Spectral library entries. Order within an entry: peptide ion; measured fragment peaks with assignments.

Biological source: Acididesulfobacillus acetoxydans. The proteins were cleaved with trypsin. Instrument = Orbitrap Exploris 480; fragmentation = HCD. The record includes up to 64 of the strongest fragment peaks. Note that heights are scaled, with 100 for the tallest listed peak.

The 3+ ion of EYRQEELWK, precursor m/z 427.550
102.056 : 36.30 a1;
110.072 : 15.62;
129.103 : 20.42 y1-H2O;
130.066 : 6.59;
130.087 : 18.25 y1-NH3;
132.082 : 7.72;
136.076 : 16.26 Imm-Y;
141.103 : 6.68;
147.114 : 25.15 y1;
157.135 : 7.53;
159.093 : 49.24 Imm-W;
170.061 : 12.87;
175.122 : 17.49;
185.093 : 12.99;
185.166 : 41.04;
199.182 : 59.03;
201.125 : 18.03;
203.104 : 6.76;
213.161 : 24.07;
227.104 : 9.92;
227.177 : 27.27;
247.109 : 25.54;
255.150 : 10.93;
272.177 : 22.28;
298.141 : 8.69;
313.687 : 38.53;
314.684 : 6.57;
316.169 : 6.65 y2-NH3;
323.184 : 10.97;
333.193 : 26.00 y2;
340.190 : 6.51;
369.204 : 10.63;
371.223 : 18.15;
418.728 : 40.11;
421.726 : 16.39;
425.266 : 11.02;
431.206 : 19.63 b3-H2O;
435.744 : 7.34;
446.279 : 14.67 y3;
448.233 : 10.64 internal-YRQ;
468.243 : 15.01;
478.267 : 27.61;
484.272 : 100.00;
527.801 : 23.49;
529.312 : 14.81;
540.815 : 32.18;
554.308 : 43.95;
557.305 : 7.89 y4-H2O;
559.265 : 23.80 b4-H2O;
575.321 : 10.31 y4;
576.303 : 7.50 y8(2+);
584.334 : 6.96;
611.329 : 7.24;
626.366 : 78.96;
628.362 : 10.47;
667.393 : 28.98;
671.285 : 6.76;
671.424 : 20.64;
688.310 : 11.23 b5-H2O;
741.382 : 9.77;
742.466 : 11.73;
755.418 : 9.36;
842.441 : 58.84;
955.534 : 13.85
Confidence: very high, 99%

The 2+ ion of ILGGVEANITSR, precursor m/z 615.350
110.072 : 7.20;
120.081 : 10.65;
129.067 : 4.43;
129.103 : 21.48;
136.076 : 40.94;
143.119 : 4.06;
147.077 : 4.29;
147.113 : 7.06;
157.134 : 5.79;
173.129 : 5.20;
175.120 : 12.37 y1;
185.129 : 5.71;
185.165 : 14.39;
199.182 : 42.99 a2;
213.160 : 9.73;
227.176 : 16.72 b2;
228.136 : 4.26 internal-NI;
246.157 : 14.90;
249.160 : 5.80;
256.166 : 3.81;
277.155 : 4.75;
299.208 : 6.61;
320.125 : 9.89;
327.203 : 5.55 internal-LGGV;
338.137 : 6.12;
363.202 : 5.05 y3;
372.708 : 3.89;
398.215 : 5.94;
546.247 : 3.74;
572.261 : 5.36;
590.330 : 8.35 y5;
605.838 : 3.85;
606.329 : 16.00;
627.310 : 3.77;
643.297 : 11.63;
644.316 : 4.82;
647.281 : 5.56;
661.369 : 16.39 y6;
670.393 : 13.04;
742.360 : 5.15;
744.413 : 10.44;
745.407 : 3.85;
766.401 : 6.05;
772.399 : 4.48 y7-H2O;
779.438 : 3.69;
789.428 : 5.89;
790.409 : 35.47 y7;
804.390 : 5.01;
821.943 : 5.11;
872.502 : 6.31;
876.427 : 6.05;
887.439 : 5.50;
888.427 : 4.65;
889.469 : 6.29 y8;
905.439 : 4.21;
946.508 : 11.52 y9;
947.489 : 5.11;
983.511 : 11.29;
985.554 : 5.36;
1000.522 : 3.92;
1003.523 : 100.00 y10;
1003.792 : 4.09;
1020.463 : 5.58;
1116.610 : 10.50 y11
Confidence: very high, 99%

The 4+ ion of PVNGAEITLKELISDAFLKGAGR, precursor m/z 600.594
120.081 : 72.41 Imm-F;
129.103 : 100.00;
147.114 : 25.90;
169.135 : 74.75 a2;
171.151 : 19.90;
175.120 : 12.10 y1;
190.630 : 10.17;
197.130 : 26.52 b2;
218.153 : 18.53;
233.168 : 17.11;
261.743 : 10.73;
270.128 : 20.48;
360.201 : 39.06 y4;
372.154 : 13.92 internal-NGAE;
399.172 : 14.68;
410.251 : 24.26 y8(2+);
417.179 : 16.88;
488.299 : 31.81 y5;
511.282 : 25.62 y10(2+);
530.264 : 13.52;
567.825 : 15.32 y11(2+);
573.362 : 19.01;
588.378 : 12.93;
592.345 : 61.29;
611.359 : 14.29 y17(3+);
624.371 : 36.31 y12(2+);
672.435 : 31.06;
688.888 : 27.91 y13(2+);
697.065 : 27.48 y20(3+);
702.424 : 55.13;
703.418 : 42.28;
729.739 : 15.78;
735.078 : 43.56 y21(3+);
735.260 : 12.14;
735.408 : 75.53 y21(3+) M+1;
737.458 : 35.98;
748.454 : 14.37 y7;
753.427 : 16.06;
768.771 : 15.97;
785.516 : 47.25;
801.487 : 43.31;
860.522 : 13.94;
884.527 : 28.57;
885.533 : 41.58;
914.560 : 75.00;
981.066 : 15.71 y18(2+);
998.622 : 22.60;
1021.543 : 23.81 y10
Confidence: very high, 99%